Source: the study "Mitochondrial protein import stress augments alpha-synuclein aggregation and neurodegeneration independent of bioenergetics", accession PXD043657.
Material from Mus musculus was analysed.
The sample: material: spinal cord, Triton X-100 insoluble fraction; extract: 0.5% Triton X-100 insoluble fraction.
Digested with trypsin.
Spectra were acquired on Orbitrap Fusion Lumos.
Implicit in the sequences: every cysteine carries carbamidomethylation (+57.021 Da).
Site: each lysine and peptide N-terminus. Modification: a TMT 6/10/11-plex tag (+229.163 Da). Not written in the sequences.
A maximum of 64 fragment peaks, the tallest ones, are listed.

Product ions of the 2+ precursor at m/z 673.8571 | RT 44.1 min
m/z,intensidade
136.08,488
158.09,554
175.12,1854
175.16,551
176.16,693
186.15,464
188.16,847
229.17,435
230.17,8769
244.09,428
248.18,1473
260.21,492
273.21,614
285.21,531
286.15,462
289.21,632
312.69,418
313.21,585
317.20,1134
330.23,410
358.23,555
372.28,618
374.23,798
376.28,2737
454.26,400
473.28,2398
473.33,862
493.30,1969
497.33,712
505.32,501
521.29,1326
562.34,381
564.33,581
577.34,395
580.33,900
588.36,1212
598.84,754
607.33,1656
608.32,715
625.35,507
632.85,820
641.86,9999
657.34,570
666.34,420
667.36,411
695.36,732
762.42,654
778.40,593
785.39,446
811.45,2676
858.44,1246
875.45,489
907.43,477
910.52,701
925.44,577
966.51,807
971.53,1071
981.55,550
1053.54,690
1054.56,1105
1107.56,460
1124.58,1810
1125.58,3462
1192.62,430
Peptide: SGFSSM[+15.9949]EK
Match confidence: 90%
Calculated mass: 1345.6953 Da
Precursor mass error: +3.2 ppm
Intensity explained: 47%
From protein: Sacsin (Sacs, Q9JLC8)
Species: Mus musculus
Order not fixed by the main ion series: none
Assignments:
y1: 376.28
y2: 505.32
b1: 317.20
b2: 374.23
b3: 521.29
b4: 608.32
b5: 695.36
y3-CH4SO: 588.36
y5-CH4SO: 762.42
y7-CH4SO: 966.51
b6-CH4SO: 778.40
b7-CH4SO: 907.43
a1: 289.21
a3: 493.30
a4: 580.33
a5: 667.36
precursor-CH4SO²⁺: 641.86
tag ion: 230.17